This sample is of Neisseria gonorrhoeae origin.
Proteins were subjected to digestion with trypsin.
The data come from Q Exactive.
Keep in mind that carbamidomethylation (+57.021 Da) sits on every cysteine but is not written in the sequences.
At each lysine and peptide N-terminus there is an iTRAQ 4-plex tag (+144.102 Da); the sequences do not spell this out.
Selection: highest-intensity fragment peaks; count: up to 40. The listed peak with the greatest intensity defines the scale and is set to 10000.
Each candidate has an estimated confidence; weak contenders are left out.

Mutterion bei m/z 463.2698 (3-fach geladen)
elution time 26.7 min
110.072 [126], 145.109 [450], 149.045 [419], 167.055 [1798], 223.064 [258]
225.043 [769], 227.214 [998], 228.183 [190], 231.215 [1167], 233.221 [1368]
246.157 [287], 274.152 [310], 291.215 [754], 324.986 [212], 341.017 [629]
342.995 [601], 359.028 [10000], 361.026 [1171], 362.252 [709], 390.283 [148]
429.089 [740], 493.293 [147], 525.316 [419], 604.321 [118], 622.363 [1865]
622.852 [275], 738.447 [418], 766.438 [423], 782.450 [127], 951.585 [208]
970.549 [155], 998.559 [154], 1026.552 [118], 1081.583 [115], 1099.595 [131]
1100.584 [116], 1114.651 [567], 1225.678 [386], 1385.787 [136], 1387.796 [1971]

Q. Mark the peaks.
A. 291.215 y1 +K | 362.252 y2 +A | 525.316 y3 +Y | 622.363 y4 +P | 951.585 y6 +GK | 1114.651 y7 +Y | 274.152 b1 +E | 766.438 b4 +YGK | 1026.552 b6 +PY | 246.157 a1 | 998.559 a6 | 1387.796 prec | 145.109 cleaved tag

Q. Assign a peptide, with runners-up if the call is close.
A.
- EYGKPYAK (99%)

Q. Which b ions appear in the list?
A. b1, b4 and b6.

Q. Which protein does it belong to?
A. Major ferric iron-binding protein (fbp, P17259), residues 189 to 196; number of other genes with the same peptide: 2.

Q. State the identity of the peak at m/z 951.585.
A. It is y6 at m/z 951.585: the last 6 residues (GKPYAK), charge 1+.